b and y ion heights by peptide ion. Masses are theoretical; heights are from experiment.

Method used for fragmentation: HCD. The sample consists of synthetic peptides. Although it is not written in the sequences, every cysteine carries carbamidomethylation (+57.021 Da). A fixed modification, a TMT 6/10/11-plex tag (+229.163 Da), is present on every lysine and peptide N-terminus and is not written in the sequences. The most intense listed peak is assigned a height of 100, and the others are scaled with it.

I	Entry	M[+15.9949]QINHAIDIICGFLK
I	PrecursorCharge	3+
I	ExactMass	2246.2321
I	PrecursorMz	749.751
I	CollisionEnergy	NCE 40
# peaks
376.276 76.0 (y1)
377.206 5.0 (b1)
435.229 100.0 (b5++)
470.747 55.0 (b6++)
489.360 48.0 (y2)
505.264 18.0 (b2)
527.289 8.0 (b7++)
584.803 70.0 (b8++)
618.348 21.0 (b3)
636.428 18.0 (y3)
641.345 3.0 (b9++)
693.450 47.0 (y4)
732.391 92.0 (b4)
853.480 57.0 (y5)
869.450 4.0 (b5)
940.487 2.0 (b6)
966.564 21.0 (y6)
1079.648 6.0 (y7)
1168.598 2.0 (b8)
1194.675 7.0 (y8)
1307.760 4.0 (y9)

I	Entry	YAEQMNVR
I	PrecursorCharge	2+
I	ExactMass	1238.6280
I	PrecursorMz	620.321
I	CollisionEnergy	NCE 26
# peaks
175.119 100.0 (y1)
274.187 19.0 (y2)
393.234 61.0 (b1)
464.271 37.0 (b2)
519.271 17.0 (y4)
647.329 74.0 (y5)
721.372 67.0 (b4)
776.372 36.0 (y6)
847.409 77.0 (y7)
852.412 35.0 (b5)
966.455 92.0 (b6)
1065.524 83.0 (b7)

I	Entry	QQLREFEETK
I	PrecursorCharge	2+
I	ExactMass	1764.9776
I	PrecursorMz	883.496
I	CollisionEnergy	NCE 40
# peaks
358.229 100.0 (b1)
376.276 60.0 (y1)
477.323 52.0 (y2)
486.287 93.0 (b2)
580.817 4.0 (b7++)
584.314 4.0 (y7++)
599.371 39.0 (b3)
606.366 28.0 (y3)
640.856 5.0 (y8++)
645.338 6.0 (b8++)
704.885 12.0 (y9++)
735.409 12.0 (y4)
755.473 22.0 (b4)
882.477 18.0 (y5)
884.515 9.0 (b5)
1011.520 14.0 (y6)
1031.583 4.0 (b6)
1160.626 14.0 (b7)
1289.669 13.0 (b8)
1390.716 4.0 (b9)
1408.763 33.0 (y9)

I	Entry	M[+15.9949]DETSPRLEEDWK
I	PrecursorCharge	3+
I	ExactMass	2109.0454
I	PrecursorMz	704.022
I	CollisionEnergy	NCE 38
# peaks
376.276 31.0 (y1)
377.206 3.0 (b1)
492.233 5.0 (b2)
531.758 3.0 (b7++)
562.355 100.0 (y2)
651.356 18.0 (y8++)
677.382 25.0 (y3)
694.872 22.0 (y9++)
774.856 7.0 (b11++)
806.425 18.0 (y4)
809.355 7.0 (b5)
809.917 31.0 (y11++)
867.431 19.0 (y12++)
935.467 14.0 (y5)
1048.551 10.0 (y6)
1734.784 2.0 (b12)

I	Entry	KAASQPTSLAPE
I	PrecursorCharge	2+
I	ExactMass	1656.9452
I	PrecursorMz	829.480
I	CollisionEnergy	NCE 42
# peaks
148.060 3.4 (y1)
245.113 100.0 (y2)
316.150 5.7 (y3)
521.326 6.8 (b6++)
571.850 31.8 (b7++)
587.428 26.1 (b1)
615.366 12.5 (b8++)
658.465 14.8 (b2)
729.502 15.9 (b3)
816.534 17.1 (b4)
944.593 29.6 (b5)
1142.693 2.3 (b7)
1229.725 2.3 (b8)

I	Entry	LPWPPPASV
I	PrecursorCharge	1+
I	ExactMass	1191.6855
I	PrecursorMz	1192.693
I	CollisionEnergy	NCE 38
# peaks
205.118 4.0 (y2)
276.155 2.0 (y3)
343.254 85.0 (b1)
373.208 21.0 (y4)
440.307 33.0 (b2)
470.261 100.0 (y5)
567.314 64.0 (y6)
626.386 36.0 (b3)
723.439 2.0 (b4)

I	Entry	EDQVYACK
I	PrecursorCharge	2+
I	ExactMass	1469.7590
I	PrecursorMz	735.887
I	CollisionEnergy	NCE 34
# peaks
359.213 23.0 (b1)
376.276 46.0 (y1)
474.240 100.0 (b2)
536.306 39.0 (y2)
602.298 47.0 (b3)
607.344 38.0 (y3)
701.367 46.0 (b4)
770.407 64.0 (y4)
864.430 27.0 (b5)
869.475 14.0 (y5)
935.467 19.0 (b6)
997.534 47.0 (y6)
1095.498 13.0 (b7)
1112.561 16.0 (y7)

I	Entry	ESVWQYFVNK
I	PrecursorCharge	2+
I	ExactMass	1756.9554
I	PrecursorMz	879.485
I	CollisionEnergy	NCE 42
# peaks
359.213 60.0 (b1)
376.276 35.0 (y1)
446.245 100.0 (b2)
490.319 48.0 (y2)
545.313 69.0 (b3)
589.387 22.0 (y3)
731.393 29.0 (b4)
736.456 18.0 (y4)
859.451 35.0 (b5)
899.519 13.0 (y5)
1022.514 14.0 (b6)
1027.577 4.0 (y6)
1169.583 5.0 (b7)
1213.657 4.0 (y7)
1268.651 1.0 (b8)

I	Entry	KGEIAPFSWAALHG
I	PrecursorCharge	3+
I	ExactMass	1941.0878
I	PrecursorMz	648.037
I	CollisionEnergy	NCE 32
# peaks
213.098 100.0 (y2)
294.218 1.0 (b1++)
326.182 14.0 (y3)
387.250 16.0 (b3++)
397.219 6.0 (y4)
443.792 11.0 (b4++)
468.257 4.0 (y5)
479.310 29.0 (b5++)
493.248 2.0 (y9++)
527.837 5.0 (b6++)
601.371 23.0 (b7++)
644.887 69.0 (b8++)
654.336 1.0 (y6)
737.927 31.0 (b9++)
741.368 2.0 (y7)
773.445 79.0 (b10++)
808.964 84.0 (b11++)
865.506 13.0 (b12++)
886.576 5.0 (b4)
957.613 11.0 (b5)
985.489 3.0 (y9)
1056.526 1.0 (y10)
1201.734 2.0 (b7)
1288.767 3.0 (b8)

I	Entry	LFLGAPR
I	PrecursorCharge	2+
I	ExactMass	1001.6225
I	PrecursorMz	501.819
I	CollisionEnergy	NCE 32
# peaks
175.119 82.9 (y1)
272.172 40.0 (y2)
343.209 8.6 (y3)
343.254 91.4 (b1)
400.230 31.4 (y4)
490.323 48.6 (b2)
513.314 31.4 (y5)
603.407 22.9 (b3)
731.465 100.0 (b5)

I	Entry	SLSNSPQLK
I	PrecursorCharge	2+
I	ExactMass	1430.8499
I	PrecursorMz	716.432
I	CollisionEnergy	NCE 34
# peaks
317.202 46.0 (b1)
376.276 86.0 (y1)
430.286 40.0 (b2)
489.360 31.0 (y2)
517.318 32.0 (b3)
617.418 6.0 (y3)
631.361 48.0 (b4)
714.471 100.0 (y4)
718.393 65.0 (b5)
801.503 32.0 (y5)
915.546 22.0 (y6)
943.505 24.0 (b7)
1002.578 35.0 (y7)
1056.589 18.0 (b8)
1115.662 9.0 (y8)